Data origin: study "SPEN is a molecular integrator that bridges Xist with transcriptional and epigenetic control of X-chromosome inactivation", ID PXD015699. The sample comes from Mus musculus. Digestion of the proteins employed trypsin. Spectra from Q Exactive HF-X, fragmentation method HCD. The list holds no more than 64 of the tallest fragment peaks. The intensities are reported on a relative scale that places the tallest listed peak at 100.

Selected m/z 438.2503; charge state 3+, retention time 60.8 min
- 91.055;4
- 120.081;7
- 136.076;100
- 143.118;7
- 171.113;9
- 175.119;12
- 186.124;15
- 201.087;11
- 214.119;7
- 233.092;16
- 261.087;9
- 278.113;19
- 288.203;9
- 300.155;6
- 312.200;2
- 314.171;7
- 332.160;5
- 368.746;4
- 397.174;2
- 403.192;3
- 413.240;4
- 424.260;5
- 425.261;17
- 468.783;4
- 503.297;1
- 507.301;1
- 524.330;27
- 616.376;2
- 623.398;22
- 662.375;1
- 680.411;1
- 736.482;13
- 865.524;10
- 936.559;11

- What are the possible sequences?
  YNVAELVVHIR (0.99)

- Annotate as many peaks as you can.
  136.076: Imm-Y
524.330: y4
623.398: y5
278.113: b2
425.261: y3
186.124: internal NV-CO
736.482: y6
175.119: y1
936.559: y8
201.087: internal AE
865.524: y7
171.113: internal VA
288.203: y2
261.087: b2-NH3
314.171: internal AEL
143.118: internal VA-CO
214.119: internal NV
300.155: internal VAE
424.260: y7-H2O++
368.746: y6++
468.783: y8++
413.240: internal VAEL
312.200: y5++
507.301: y4-NH3

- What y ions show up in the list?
  y1, y2, y3, y4, y5, y6, y7 and y8.

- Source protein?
  Kinetochore protein Nuf2 (Nuf2, Q99P69), residues 9 to 19.